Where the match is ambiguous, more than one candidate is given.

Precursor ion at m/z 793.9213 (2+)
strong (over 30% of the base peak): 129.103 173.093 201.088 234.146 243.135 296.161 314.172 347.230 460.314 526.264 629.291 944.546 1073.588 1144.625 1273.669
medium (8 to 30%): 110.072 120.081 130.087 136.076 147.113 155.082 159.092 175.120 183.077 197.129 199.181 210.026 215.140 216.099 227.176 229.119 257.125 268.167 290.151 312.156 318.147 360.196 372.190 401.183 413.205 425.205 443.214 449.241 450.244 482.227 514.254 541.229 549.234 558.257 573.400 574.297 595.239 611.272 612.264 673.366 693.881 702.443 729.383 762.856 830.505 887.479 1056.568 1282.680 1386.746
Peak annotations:
mz,ion
147.113,y1+
234.146,y2+
347.230,y3+
460.314,y4+
573.400,y5+
702.443,y6+
830.505,y7+
944.546,y8+
1073.588,y9+
1144.625,y10+
1273.669,y11+
1386.746,y12+
693.881,y12++
201.088,b2+
314.172,b3+
443.214,b4+
514.254,b5+
129.103,y1-H2O+
130.087,y1-NH3+
1056.568,y9-NH3+
183.077,b2-H2O+
296.161,b3-H2O+
425.205,b4-H2O+
173.093,a2+
199.181,internal-LL-CO
215.140,internal-LE-CO
227.176,internal-LL
243.135,internal-LE
First choice: EALEAENQELLLSK (very high, 99%)
Chemical formula: C68H115N17O26 | Calculated mass: 1585.8199 Da | Share of listed intensity explained: 61% | Cleavages seen: 12 of 13 | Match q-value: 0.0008 | Residues whose order the peaks leave open: E1-A2

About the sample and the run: The digest was prepared with trypsin. Setup: Q Exactive, HCD.